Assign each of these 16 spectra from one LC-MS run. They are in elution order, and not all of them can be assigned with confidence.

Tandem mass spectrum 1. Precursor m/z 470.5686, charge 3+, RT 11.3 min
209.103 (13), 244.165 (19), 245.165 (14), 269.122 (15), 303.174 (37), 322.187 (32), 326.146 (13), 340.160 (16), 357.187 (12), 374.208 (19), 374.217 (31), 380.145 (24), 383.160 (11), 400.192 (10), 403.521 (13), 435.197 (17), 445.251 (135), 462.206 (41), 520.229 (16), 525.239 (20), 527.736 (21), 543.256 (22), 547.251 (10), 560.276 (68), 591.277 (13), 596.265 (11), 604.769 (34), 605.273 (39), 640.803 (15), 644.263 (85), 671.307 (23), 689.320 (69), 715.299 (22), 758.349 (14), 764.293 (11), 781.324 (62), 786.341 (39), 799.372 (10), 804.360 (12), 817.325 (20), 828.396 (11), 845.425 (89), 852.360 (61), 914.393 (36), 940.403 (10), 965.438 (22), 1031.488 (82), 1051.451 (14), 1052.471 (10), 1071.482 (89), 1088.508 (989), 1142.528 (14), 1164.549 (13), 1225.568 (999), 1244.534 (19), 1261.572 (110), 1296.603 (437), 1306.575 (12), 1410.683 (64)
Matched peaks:
209.103: internal-AH
303.174: y2
322.187: b3
357.187: y3-NH3
374.217: y3
400.192: internal-GADR
445.251: y4
543.256: y5-NH3
560.276: y5
604.769: y11-NH3^2
605.273: y11-NH3^2+i
671.307: y6-H2O
689.320: y6
828.396: y7-NH3
845.425: y7
965.438: b9
1031.488: y9
1071.482: y10-NH3
1088.508: y10
1225.568: y11
1296.603: y12
Proposed peptides:
- IAHGADREDAAQR [high, 99%]
Chemical formula: C56H92N22O21
Precursor error: +2.3 ppm
Cleavages seen: 10 of 12
Protein match: Methylcrotonyl-CoA carboxylase biotin-containing subunit (CCNA_02250, A0A0H3C9X8)

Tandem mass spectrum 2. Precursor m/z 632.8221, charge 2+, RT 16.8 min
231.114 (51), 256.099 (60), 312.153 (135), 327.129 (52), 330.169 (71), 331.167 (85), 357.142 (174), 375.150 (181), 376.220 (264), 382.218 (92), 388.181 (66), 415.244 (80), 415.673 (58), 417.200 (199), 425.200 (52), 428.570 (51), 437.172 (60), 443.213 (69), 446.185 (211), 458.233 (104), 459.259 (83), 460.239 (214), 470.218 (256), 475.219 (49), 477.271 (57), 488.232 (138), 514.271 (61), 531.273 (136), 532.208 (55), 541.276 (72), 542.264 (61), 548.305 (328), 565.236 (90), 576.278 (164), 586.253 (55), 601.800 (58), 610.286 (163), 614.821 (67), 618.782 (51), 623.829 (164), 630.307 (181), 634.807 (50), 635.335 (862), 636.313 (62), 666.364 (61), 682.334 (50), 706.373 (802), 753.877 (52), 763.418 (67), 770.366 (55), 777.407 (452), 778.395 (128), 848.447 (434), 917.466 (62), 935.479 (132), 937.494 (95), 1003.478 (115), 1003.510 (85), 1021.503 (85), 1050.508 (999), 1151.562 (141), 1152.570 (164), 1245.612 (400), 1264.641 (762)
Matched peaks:
312.153: b3-H2O
330.169: b3
375.150: internal-TDSA
376.220: y4
417.200: b4
459.259: y5-H2O
460.239: y5-NH3
470.218: b5-H2O
477.271: y5
488.232: b5
531.273: y6-NH3
548.305: y6
576.278: y13^2
623.829: precursor-H2O^2
630.307: b7
635.335: y7
706.373: y8
770.366: b9-H2O
777.407: y9
848.447: y10
917.466: y11-H2O
935.479: y11
1050.508: y12
1151.562: y13
1152.570: y13+i
1264.641: precursor
Proposed peptides:
- ITDSAAASATTAGK [high, 99%]
Chemical formula: C51H89N15O22
Precursor error: -0.8 ppm
Cleavages seen: 10 of 13
Protein match: S-layer protein (rsaA, P35828)

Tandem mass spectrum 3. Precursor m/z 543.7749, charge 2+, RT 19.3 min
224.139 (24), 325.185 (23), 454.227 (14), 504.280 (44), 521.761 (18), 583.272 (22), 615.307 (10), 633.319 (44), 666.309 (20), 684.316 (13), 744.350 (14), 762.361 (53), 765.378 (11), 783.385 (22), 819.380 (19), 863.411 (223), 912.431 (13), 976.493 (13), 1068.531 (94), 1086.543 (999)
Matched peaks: nothing assigned
Proposed peptides: none found

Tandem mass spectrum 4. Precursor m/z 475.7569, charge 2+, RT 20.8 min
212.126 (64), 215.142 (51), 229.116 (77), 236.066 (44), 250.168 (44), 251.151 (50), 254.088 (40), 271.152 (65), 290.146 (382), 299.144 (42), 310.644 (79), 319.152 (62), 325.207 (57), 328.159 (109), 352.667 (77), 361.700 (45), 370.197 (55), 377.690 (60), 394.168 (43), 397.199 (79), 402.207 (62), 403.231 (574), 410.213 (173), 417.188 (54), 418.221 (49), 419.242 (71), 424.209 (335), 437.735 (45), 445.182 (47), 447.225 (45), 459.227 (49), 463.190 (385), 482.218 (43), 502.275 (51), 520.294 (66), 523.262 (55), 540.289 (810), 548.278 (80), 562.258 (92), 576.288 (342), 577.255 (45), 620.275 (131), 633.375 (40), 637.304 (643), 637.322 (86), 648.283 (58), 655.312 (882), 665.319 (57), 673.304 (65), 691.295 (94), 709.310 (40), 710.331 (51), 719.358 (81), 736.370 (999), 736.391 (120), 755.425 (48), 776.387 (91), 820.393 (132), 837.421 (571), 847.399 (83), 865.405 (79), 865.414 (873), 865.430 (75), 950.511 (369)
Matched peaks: nothing assigned
Proposed peptides: unknown

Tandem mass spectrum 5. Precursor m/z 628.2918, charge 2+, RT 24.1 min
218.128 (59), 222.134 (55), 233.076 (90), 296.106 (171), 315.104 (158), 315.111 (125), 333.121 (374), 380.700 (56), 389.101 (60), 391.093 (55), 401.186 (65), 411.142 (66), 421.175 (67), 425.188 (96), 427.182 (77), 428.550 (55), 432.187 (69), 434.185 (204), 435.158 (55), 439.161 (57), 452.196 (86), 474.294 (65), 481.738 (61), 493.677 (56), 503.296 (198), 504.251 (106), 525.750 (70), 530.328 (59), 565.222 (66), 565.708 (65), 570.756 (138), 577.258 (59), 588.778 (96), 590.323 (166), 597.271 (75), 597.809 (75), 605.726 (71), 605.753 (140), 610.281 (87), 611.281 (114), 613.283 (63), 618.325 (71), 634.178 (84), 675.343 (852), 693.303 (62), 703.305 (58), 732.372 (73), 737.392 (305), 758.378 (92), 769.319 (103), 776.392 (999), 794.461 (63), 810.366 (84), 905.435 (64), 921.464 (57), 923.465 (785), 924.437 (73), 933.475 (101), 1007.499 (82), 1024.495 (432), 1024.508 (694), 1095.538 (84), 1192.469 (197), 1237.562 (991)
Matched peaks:
315.111: b3-H2O
333.121: b3
421.175: internal-FTGD
503.296: y4
504.251: y9-NH3^2
618.325: y5
675.343: y6
758.378: y7-H2O
776.392: y7
905.435: y8-H2O
923.465: y8
1007.499: y9-NH3
1024.508: y9
1095.538: y10
Proposed peptides:
- C(cam)ATFTGDQSLR [high, 99%]
Chemical formula: C51H82N16O19S
Precursor error: +2.2 ppm
Cleavages seen: 7 of 10
Protein match: 3-phosphoshikimate 1-carboxyvinyltransferase (aroA, B8H6A8)

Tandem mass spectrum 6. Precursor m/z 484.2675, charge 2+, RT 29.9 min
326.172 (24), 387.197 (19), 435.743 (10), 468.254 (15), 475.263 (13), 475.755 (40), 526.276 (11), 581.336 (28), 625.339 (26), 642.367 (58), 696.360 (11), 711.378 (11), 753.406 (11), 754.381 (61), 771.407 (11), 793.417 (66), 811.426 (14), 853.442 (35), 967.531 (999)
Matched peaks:
326.172: b3
387.197: y3
435.743: y7^2
468.254: internal-VRPD
475.263: precursor-H2O^2
475.755: precursor-NH3^2
526.276: y4-NH3
581.336: b5
625.339: y5-NH3
642.367: y5
753.406: y6-H2O
754.381: y6-NH3
771.407: y6
793.417: b7
853.442: y7-NH3
967.531: precursor
Proposed peptides:
- PVEVRPDR [high, 99%]
Chemical formula: C41H70N14O13
Precursor error: -4.4 ppm
Cleavages seen: 5 of 7
Protein match: Small ribosomal subunit protein uS7 (rpsG, B8H415)

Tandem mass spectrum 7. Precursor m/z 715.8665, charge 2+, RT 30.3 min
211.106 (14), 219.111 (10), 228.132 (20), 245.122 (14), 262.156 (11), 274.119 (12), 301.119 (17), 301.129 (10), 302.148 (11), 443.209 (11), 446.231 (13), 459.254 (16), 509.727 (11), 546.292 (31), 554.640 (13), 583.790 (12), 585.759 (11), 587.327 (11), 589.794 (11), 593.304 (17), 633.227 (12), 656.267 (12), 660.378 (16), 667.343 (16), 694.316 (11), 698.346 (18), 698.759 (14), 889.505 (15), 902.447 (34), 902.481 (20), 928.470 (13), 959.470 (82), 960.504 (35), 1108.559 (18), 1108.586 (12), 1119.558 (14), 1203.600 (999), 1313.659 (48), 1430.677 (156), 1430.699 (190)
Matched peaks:
211.106: b2-NH3
228.132: b2
302.148: internal-PFG
443.209: y10-NH3^2
459.254: y5
546.292: y6
593.304: y13-H2O^2
902.447: y10
959.470: y11
1203.600: y13
1313.659: y14-H2O
Proposed peptides:
- VQPFGGEGLSGTGPK [medium, 80%]

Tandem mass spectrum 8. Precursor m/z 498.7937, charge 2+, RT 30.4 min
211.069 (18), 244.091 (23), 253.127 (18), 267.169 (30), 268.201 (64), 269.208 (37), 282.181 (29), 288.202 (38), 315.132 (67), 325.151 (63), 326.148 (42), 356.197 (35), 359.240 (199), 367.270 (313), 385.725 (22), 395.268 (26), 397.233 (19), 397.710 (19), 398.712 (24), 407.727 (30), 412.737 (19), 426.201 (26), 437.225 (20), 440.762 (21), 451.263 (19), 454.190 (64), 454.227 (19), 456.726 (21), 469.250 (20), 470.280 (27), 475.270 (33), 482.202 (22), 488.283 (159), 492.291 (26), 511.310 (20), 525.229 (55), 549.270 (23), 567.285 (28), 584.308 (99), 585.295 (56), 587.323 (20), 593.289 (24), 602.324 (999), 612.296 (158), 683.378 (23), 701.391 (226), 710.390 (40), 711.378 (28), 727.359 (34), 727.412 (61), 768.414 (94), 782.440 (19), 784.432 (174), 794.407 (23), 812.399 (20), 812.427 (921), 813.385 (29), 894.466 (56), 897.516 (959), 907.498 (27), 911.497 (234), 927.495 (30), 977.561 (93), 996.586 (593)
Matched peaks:
244.091: internal-NE
268.201: a3
288.202: y2
315.132: internal-NEA
359.240: y3
367.270: a4
395.268: b4
426.201: internal-T(-h2o)VNE
488.283: y4
584.308: y5-H2O
585.295: y5-NH3
602.324: y5
683.378: y6-H2O
701.391: y6
784.432: y7
897.516: y8
996.586: precursor
Proposed peptides:
- VLT(-h2o)VNEALR [fairly high, 90%]
Chemical formula: C44H77N13O13
Precursor error: -3.5 ppm
Cleavages seen: 7 of 8
Protein match: TonB-dependent receptor (CCNA_00138, A0A0H3C625)

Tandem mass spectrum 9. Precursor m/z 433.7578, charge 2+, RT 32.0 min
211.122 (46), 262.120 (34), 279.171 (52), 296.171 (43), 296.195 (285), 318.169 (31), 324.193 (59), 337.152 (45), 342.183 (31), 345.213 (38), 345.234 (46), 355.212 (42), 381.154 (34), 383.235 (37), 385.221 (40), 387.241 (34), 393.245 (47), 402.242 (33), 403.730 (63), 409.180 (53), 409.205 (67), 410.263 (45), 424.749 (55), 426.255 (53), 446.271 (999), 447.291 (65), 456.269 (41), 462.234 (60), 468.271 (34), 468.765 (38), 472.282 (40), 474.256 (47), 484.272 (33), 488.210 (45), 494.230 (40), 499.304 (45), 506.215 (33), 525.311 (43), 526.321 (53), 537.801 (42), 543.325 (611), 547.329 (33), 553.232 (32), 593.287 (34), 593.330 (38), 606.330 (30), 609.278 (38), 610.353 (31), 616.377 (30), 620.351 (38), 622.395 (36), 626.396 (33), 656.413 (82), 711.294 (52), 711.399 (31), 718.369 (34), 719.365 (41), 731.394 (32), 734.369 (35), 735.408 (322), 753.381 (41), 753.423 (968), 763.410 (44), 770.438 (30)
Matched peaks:
296.195: a3
324.193: b3
409.205: internal-D(-h2o)LPT
424.749: precursor-H2O^2
446.271: y4
525.311: y5-H2O
543.325: y5
593.330: b6
656.413: y6
735.408: y7-H2O
753.423: y7
Proposed peptides:
- ID(-h2o)LPTAVR [fairly high, 90%]
Chemical formula: C39H67N11O11
Precursor error: -1.3 ppm
Cleavages seen: 5 of 7
Protein match: Membrane alanine aminopeptidase (CCNA_01202, A0A0H3C5Y0)

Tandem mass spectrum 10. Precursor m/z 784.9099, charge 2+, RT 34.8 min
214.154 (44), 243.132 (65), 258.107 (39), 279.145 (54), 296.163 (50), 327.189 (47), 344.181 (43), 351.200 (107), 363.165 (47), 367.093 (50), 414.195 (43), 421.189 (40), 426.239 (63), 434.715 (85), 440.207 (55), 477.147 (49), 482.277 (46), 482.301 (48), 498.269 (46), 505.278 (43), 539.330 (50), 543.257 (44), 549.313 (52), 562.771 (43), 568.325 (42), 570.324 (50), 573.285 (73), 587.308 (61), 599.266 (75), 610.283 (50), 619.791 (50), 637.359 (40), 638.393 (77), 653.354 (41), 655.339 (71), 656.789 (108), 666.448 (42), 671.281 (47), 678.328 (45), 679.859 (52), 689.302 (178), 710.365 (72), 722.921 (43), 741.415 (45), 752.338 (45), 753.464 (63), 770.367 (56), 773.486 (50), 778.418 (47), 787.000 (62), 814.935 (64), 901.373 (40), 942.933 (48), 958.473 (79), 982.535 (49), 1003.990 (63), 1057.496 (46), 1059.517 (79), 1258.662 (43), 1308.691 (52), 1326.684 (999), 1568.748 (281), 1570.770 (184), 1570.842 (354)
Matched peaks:
243.132: b2
421.189: y4
655.339: y14-NH3^2
689.302: y7
958.473: y10
1059.517: y11
1308.691: y14-H2O
1326.684: y14
Proposed peptides:
- IEPGLTAVVGPNGC(cam)GK [low, 50%]
- IEPGLTGIVGPNGC(cam)GK [very low, 10%]
More than one peptide fits the precursor and some of the fragments.

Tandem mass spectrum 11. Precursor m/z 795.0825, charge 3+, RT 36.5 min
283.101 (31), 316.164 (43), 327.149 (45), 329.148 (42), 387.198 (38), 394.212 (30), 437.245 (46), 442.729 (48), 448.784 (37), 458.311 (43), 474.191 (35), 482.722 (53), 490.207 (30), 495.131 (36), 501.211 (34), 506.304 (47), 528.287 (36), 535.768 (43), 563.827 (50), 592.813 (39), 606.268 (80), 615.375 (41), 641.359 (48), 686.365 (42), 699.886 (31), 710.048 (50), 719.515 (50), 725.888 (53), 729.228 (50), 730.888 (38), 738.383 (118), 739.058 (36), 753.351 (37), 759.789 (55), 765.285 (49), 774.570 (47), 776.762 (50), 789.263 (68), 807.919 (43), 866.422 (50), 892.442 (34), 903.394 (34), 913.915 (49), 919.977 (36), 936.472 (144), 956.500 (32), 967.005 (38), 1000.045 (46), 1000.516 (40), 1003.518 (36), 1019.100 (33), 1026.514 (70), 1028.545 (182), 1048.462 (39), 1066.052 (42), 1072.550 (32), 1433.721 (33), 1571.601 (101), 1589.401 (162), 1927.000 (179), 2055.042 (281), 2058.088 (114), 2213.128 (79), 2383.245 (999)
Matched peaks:
448.784: y8^2
458.311: y4
506.304: y9^2
528.287: b7
641.359: b8
738.383: y21^3
919.977: y16-NH3^2
1927.000: y17
2055.042: y19
2213.128: y21
2383.245: precursor
Proposed peptides:
- GISAGAALMVDRDN(deam)DKNPVVALR [very low, 35%]

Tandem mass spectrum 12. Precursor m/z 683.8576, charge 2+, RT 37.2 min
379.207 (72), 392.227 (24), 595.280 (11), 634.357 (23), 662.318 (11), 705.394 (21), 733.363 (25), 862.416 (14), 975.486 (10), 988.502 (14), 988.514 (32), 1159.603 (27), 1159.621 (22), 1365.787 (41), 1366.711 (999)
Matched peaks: nothing assigned
Proposed peptides: none found

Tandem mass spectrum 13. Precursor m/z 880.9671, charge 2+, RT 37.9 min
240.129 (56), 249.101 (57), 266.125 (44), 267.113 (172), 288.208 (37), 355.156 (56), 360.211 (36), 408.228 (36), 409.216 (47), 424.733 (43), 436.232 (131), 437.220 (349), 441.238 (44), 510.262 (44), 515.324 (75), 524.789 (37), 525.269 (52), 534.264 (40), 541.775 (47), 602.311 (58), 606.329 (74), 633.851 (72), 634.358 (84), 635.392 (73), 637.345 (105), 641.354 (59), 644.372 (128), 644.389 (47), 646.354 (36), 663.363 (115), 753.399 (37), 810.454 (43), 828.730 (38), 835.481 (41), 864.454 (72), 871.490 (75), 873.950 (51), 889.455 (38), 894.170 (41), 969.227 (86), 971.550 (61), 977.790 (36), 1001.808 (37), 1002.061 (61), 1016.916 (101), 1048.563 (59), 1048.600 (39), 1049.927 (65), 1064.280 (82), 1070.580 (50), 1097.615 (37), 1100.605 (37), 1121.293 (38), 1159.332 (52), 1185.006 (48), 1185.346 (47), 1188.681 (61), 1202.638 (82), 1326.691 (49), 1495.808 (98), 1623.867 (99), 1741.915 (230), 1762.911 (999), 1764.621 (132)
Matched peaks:
249.101: b2-NH3
266.125: b2
288.208: y2
436.232: b4
515.324: y4
606.329: y10-NH3^2
644.372: y5
663.363: y11^2
889.455: b8
971.550: y8
1100.605: y9
1495.808: y13
1623.867: y14
Proposed peptides:
- HQGLPQEVLN(deam)ENLLR [high, 98%]
Chemical formula: C76H125N23O25
Precursor error: -1.2 ppm
Cleavages seen: 9 of 14
Protein match: Alpha-S1-casein (CSN1S1, P02662)

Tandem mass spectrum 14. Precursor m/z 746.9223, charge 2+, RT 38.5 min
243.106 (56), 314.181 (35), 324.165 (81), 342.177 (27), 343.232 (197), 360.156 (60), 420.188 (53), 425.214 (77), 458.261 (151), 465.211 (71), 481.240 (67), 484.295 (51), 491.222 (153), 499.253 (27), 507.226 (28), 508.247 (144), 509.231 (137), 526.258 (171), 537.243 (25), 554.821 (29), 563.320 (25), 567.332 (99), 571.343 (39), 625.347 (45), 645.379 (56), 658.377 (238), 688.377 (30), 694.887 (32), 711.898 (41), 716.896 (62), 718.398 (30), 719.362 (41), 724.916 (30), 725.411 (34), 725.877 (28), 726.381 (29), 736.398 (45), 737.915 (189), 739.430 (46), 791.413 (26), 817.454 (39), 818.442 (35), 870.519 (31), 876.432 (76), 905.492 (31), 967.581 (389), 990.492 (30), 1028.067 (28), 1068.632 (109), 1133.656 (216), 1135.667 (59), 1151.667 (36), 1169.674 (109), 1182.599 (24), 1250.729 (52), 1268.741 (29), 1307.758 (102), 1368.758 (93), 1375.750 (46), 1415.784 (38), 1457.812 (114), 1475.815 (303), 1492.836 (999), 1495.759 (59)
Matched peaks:
243.106: b3
314.181: a4
324.165: b4-H2O
342.177: b4
343.232: y3
425.214: b5
458.261: y4
484.295: y9^2
508.247: b6-H2O
509.231: b6-NH3
526.258: b6
567.332: y11-H2O^2
571.343: y5
645.379: y13-H2O^2
658.377: y6
719.362: b8-NH3
736.398: b8
737.915: precursor-H2O^2
739.430: y7-H2O
817.454: b9-H2O
818.442: b9-NH3
870.519: y8
967.581: y9
1068.632: y10
1133.656: y11-H2O
1151.667: y11
1250.729: y12
1307.758: y13
1492.836: precursor
Proposed peptides:
- ANGVT(-h2o)TPLVSIDPVK [medium, 80%]

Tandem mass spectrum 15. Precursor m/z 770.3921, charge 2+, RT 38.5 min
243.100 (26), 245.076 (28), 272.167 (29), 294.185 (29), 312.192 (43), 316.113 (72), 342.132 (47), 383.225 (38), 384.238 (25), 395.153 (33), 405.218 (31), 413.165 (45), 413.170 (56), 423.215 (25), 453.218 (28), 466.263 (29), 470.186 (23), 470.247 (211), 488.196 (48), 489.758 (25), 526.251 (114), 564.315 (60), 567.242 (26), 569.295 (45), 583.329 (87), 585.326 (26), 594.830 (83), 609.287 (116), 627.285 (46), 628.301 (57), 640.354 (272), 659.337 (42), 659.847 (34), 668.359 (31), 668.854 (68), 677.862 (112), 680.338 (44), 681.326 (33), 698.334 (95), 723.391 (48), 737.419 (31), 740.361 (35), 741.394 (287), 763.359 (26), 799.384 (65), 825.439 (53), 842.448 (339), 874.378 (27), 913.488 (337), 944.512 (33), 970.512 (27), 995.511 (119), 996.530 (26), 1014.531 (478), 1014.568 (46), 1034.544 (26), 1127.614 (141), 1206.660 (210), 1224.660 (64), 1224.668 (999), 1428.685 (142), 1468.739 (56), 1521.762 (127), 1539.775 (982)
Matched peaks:
245.076: internal-DE
312.192: internal-PLT
316.113: b3
342.132: internal-DEP
395.153: b4-H2O
413.165: b4
453.218: y4-NH3
470.247: y4
526.251: b5
564.315: y11^2
583.329: y5
585.326: internal-PLTATT
609.287: b6-H2O
640.354: y6
668.359: y13-H2O^2
698.334: b7
723.391: y7-H2O
741.394: y7
799.384: b8
842.448: y8
913.488: y9
996.530: y10-H2O
1014.531: y10
1127.614: y11
1206.660: y12-H2O
1224.668: y12
1468.739: y14
1539.775: precursor
Proposed peptides:
- ADEPLTATTGIGHTR [high, 99%]
Chemical formula: C64H106N20O24
Precursor error: +0.5 ppm
Cleavages seen: 10 of 14
Protein match: Glutamine--fructose-6-phosphate aminotransferase [isomerizing] (glmS, Q9ABV2)

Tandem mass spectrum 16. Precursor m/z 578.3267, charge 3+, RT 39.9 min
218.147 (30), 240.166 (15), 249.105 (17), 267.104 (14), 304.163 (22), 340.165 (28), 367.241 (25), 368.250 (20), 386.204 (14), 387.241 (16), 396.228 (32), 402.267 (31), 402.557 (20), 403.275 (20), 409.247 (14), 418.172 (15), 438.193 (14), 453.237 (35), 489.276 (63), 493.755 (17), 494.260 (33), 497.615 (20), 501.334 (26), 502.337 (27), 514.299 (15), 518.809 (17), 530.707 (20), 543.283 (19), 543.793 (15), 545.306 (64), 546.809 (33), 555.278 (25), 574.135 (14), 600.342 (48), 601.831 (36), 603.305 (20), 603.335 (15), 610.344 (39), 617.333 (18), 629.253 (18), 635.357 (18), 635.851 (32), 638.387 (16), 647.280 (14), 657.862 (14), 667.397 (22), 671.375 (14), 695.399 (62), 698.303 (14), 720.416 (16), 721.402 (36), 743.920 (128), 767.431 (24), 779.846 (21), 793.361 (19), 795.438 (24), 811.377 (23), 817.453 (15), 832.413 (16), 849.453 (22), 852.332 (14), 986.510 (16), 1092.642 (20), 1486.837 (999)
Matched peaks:
218.147: y2
402.267: y4
501.334: y5
514.299: b5
545.306: y16^3
601.831: y12-NH3^2
610.344: y12^2
638.387: y6
695.399: y14^2
743.920: y15^2
767.431: y7
817.453: y16^2
1486.837: y15
Proposed peptides:
- VFPGLQGGPLEHVIAAK [high, 99%]
Chemical formula: C81H129N21O21
Precursor error: -5.1 ppm
Cleavages seen: 9 of 16
Protein match: Serine hydroxymethyltransferase (glyA, Q9A8J6)

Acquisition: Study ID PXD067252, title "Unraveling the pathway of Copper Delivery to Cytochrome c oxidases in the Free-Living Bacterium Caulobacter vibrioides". Sample source (organism): Caulobacter vibrioides NA1000. Experimental condition: strain: NA1000; material: whole cells. The proteins underwent trypsin digestion. These spectra were measured on timsTOF Pro.